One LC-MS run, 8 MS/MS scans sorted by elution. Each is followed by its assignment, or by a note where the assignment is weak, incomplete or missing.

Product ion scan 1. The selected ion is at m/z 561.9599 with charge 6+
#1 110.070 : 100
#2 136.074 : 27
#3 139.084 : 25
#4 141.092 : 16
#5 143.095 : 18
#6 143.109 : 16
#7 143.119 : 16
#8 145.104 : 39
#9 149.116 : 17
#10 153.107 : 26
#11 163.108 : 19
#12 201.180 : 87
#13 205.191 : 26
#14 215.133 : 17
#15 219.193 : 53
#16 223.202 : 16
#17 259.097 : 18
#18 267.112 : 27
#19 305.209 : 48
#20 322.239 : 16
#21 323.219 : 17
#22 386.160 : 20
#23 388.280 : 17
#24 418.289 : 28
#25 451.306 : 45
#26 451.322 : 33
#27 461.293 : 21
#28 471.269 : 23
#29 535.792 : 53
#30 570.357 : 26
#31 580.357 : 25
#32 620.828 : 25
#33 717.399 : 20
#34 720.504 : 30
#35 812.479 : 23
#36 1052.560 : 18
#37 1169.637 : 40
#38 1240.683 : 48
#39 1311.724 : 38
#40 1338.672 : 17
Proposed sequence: HK[+304.2054]IEEEVAAAAAVGSGGFAFHEHHEK[+304.2054]
Confidence in the match: strong
Peaks accounted for:
mz,ion
110.070,immonium H
305.209,whole tag
451.322,y1
471.269,b5++
535.792,b6++
570.357,b2
580.357,y2
812.479,b4
1052.560,b6-H2O
1169.637,b7
1240.683,b8
1311.724,b9
1338.672,y8

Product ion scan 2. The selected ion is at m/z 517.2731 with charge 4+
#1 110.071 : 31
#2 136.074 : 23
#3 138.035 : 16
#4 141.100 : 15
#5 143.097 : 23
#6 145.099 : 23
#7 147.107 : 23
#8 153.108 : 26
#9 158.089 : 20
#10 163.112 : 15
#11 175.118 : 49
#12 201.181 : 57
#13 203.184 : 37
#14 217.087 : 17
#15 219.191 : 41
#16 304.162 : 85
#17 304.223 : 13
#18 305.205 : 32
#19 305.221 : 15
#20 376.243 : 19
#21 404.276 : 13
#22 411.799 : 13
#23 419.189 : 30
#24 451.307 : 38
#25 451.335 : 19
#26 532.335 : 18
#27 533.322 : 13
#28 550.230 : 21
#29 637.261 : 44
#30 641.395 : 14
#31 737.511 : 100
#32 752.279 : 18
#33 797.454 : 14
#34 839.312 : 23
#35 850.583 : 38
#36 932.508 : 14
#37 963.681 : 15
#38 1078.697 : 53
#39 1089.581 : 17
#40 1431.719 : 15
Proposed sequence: [+304.2054]-K[+304.2054]LLDFSDSMDER picked at isotope +2
Confidence in the match: very strong
Peaks accounted for:
mz,ion
158.089,y1-NH3
175.118,y1
304.162,y2
419.189,y3
550.230,y4
637.261,y5
737.511,b1
752.279,y6
839.312,y7
850.583,b2
963.681,b3
1078.697,b4

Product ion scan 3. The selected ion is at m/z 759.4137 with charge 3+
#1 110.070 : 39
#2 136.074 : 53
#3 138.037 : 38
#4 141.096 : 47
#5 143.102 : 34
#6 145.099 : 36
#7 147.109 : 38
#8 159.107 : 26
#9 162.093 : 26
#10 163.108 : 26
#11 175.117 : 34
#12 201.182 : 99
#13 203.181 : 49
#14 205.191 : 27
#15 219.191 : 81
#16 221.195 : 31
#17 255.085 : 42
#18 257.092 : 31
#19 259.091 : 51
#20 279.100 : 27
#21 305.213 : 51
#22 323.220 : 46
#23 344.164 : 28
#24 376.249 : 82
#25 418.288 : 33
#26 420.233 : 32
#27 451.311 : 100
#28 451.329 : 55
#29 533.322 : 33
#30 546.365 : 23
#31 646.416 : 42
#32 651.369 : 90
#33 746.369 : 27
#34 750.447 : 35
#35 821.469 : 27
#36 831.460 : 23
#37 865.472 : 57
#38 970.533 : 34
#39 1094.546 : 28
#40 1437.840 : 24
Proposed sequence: [+304.2054]-AFQVDNN[+0.9840]VIN[+0.9840]YLQK[+304.2054]
Confidence in the match: weak
Runners-up: [+304.2054]-AFQVDN[+0.9840]NVIN[+0.9840]YLQK[+304.2054], very weak; [+304.2054]-AFQVDNN[+0.9840]VINYLQ[+0.9840]K[+304.2054], very weak; [+304.2054]-AFQVDN[+0.9840]NVINYLQ[+0.9840]K[+304.2054], very weak
Same sequence; the site is what is uncertain.
Peaks accounted for for the leading candidate:
mz,ion
136.074,immonium Y
305.213,whole tag
376.249,b1
451.311,y1
651.369,b3
750.447,b4
865.472,b5
970.533,y5
1094.546,b7

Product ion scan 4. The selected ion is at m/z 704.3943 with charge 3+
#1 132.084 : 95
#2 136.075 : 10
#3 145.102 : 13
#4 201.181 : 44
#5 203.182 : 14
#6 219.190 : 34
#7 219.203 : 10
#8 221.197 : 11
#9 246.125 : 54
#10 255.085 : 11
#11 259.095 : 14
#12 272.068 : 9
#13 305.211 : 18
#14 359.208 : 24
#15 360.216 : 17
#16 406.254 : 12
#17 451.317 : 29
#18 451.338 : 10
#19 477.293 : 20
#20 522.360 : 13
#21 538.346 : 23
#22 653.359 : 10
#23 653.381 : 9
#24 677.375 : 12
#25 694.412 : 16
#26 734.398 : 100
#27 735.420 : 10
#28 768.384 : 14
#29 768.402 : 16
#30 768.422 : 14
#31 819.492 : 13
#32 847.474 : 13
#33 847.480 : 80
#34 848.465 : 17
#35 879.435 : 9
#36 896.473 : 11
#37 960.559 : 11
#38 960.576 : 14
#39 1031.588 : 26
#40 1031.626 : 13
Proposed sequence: [+304.2054]-TAAEGLLALAQN[+0.9840]DSK[+304.2054]
Confidence in the match: very strong
Peaks accounted for:
mz,ion
305.211,whole tag
406.254,b1
451.317,y1
477.293,b2
538.346,y2
653.381,y3
677.375,b4
734.398,b5
768.402,y4
847.480,b6
879.435,y5-NH3
896.473,y5
960.559,b7
1031.588,b8

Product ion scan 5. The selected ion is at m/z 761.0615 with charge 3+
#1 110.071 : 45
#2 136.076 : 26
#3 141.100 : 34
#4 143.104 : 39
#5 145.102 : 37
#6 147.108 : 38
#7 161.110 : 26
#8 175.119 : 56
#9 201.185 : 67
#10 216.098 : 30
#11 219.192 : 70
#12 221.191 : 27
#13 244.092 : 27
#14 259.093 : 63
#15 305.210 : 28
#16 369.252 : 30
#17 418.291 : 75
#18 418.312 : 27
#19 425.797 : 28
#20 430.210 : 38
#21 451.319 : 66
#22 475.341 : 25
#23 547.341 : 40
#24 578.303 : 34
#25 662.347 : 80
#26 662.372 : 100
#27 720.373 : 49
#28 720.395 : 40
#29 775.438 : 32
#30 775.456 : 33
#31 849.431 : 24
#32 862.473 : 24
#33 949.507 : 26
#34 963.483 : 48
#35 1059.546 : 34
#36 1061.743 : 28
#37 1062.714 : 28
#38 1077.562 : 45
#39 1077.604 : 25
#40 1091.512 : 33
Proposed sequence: [+304.2054]-IEDLSSQLQNQ[+0.9840]AAQQFR
Confidence in the match: moderate
Runners-up: [+304.2054]-IEDLSSQLQN[+0.9840]QAAQQFR, very weak; [+304.2054]-IEDLSSQLQ[+0.9840]NQAAQQFR, very weak
Same sequence; the site is what is uncertain.
Peaks accounted for for the leading candidate:
mz,ion
175.119,y1
305.210,whole tag
418.291,b1
547.341,b2
578.303,y4
662.372,b3
720.373,y6
775.456,b4
849.431,y7
862.473,b5
949.507,b6
963.483,y8
1059.546,b7-H2O
1077.562,b7
1091.512,y9

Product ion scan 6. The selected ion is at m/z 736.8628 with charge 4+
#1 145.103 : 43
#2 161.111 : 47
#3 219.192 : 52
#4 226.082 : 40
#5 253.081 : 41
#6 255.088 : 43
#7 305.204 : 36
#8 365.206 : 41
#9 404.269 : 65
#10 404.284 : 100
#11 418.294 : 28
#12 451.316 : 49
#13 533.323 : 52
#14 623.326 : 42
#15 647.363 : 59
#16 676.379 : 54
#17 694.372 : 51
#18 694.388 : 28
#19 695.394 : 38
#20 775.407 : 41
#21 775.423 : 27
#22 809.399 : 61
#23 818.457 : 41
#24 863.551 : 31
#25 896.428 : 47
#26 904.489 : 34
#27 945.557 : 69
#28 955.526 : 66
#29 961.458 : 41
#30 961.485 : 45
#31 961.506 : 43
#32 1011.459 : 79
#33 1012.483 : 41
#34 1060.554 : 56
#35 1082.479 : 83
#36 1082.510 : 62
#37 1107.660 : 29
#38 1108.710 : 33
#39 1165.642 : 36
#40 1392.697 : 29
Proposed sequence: [+304.2054]-VENQEGVANFDEILAN[+0.9840]SDAFMVAR
Confidence in the match: very strong
Peaks accounted for:
mz,ion
404.284,b1
533.323,b2
623.326,y5
647.363,b3
694.372,y6
775.423,b4
809.399,y7
896.428,y8
961.485,b6
1011.459,y9
1012.483,y19-NH3++
1060.554,b7
1082.479,y10
1392.697,b10

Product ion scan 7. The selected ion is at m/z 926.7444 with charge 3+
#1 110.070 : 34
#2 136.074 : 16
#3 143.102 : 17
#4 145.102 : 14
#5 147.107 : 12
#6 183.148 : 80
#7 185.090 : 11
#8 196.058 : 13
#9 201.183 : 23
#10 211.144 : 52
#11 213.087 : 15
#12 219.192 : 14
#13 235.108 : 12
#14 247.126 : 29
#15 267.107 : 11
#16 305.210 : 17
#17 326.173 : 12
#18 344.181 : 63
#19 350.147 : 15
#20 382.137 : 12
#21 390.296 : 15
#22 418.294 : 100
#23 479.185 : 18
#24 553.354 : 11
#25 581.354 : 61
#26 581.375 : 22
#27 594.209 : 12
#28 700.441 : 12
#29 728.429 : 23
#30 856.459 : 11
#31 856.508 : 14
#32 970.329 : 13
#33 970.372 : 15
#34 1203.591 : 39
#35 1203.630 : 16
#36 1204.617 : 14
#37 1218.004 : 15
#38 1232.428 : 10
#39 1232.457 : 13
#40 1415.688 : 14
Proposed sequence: [+304.2054]-LYFQTMDPDHEDNFDFDPLD
Confidence in the match: strong
Peaks accounted for:
mz,ion
110.070,immonium H
136.074,immonium Y
183.148,int(PL-CO)
185.090,int(DP-CO)
211.144,int(PL)
213.087,int(DP)
247.126,y2
267.107,int(HE)
305.210,whole tag
326.173,y3-H2O
344.181,y3
390.296,a1
418.294,b1
479.185,int(PDHE)
553.354,a2
581.354,b2
594.209,int(PDHED)
700.441,a3
728.429,b3
1203.591,b7
1218.004,b17++
1415.688,b9

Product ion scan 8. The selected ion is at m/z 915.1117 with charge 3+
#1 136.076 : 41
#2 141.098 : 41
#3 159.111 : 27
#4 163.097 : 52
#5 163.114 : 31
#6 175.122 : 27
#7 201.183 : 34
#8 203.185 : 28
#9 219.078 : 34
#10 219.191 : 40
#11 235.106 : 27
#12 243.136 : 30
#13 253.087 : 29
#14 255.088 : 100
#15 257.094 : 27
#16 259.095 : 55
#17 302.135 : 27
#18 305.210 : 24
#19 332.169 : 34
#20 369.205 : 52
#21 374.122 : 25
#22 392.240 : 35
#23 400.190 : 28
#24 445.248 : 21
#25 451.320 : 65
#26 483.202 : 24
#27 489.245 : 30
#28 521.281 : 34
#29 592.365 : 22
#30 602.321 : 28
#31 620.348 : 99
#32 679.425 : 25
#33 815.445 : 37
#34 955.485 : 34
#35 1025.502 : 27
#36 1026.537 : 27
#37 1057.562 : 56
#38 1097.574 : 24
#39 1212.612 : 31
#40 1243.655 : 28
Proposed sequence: [+304.2054]-SEVFSTAADGQ[+0.9840]TSVEINVLQGER picked at isotope +1
Confidence in the match: moderate
Peaks accounted for:
mz,ion
175.122,y1
305.210,whole tag
392.240,b1
489.245,y4
521.281,b2
592.365,a3
602.321,y5
620.348,b3
815.445,y7
1026.537,b7
1057.562,y9
1097.574,b8
1212.612,b9
1243.655,y11

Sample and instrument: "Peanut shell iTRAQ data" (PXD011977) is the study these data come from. Sample species: Arachis hypogaea. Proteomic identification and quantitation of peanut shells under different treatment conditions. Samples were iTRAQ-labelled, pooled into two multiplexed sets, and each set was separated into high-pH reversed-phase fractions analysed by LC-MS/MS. The proteins had been digested by trypsin. Instrument used: TripleTOF 5600.